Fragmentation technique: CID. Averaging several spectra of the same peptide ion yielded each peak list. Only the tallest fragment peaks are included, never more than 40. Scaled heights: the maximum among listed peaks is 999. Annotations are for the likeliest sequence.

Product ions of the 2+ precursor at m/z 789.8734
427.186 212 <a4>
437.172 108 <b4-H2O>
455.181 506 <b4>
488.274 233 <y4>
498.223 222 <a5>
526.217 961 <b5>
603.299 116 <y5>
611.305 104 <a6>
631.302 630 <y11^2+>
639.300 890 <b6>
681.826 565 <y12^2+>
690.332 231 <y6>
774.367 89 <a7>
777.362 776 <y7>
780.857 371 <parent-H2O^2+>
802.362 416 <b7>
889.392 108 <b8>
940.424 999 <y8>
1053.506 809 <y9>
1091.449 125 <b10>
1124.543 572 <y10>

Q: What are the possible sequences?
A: SETHALYSSDAIER, very strong

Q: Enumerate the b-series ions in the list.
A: b4, b5, b6, b7, b8 and b10.

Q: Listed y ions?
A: y4, y5, y6, y7, y8, y9, y10, y11 and y12.

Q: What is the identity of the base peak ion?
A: m/z 940.424 corresponds to y8, i.e. the last 8 residues (YSSDAIER), charge 1+.

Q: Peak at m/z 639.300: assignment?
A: Assignment for m/z 639.300: b6, i.e. the first 6 residues (SETHAL), charge 1+.